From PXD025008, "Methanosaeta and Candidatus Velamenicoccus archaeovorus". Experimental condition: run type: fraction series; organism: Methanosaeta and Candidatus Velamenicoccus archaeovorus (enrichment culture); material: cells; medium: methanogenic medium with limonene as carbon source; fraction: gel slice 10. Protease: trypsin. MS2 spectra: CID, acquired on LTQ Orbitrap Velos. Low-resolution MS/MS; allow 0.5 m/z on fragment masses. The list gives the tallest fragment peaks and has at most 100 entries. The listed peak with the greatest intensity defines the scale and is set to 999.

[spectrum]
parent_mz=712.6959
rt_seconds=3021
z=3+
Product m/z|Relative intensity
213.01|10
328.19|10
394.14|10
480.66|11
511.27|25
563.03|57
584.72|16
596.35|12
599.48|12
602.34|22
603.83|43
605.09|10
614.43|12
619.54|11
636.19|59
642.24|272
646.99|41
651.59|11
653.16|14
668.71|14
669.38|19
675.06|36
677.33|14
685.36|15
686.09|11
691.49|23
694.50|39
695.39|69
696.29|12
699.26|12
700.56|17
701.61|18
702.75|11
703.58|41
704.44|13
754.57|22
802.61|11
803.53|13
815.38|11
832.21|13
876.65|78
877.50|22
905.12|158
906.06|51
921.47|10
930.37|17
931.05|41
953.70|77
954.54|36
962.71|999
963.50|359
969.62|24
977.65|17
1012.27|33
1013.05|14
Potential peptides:
* LVDGPM[Oxidation]AMVFVKDDPVATSK - 0.80
* LVDGPMAM[Oxidation]VFVKDDPVATSK - 0.15
The site of the modification is ambiguous.
Neutral mass: 2135.066 Da
Peaks accounted for for the leading candidate: {"y6": 602.34, "y18+++": 642.24, "y19+++": 675.06, "y14++": 754.57, "y16++": 876.65, "y17++": 905.12, "y18++": 962.71, "y19++": 1012.27}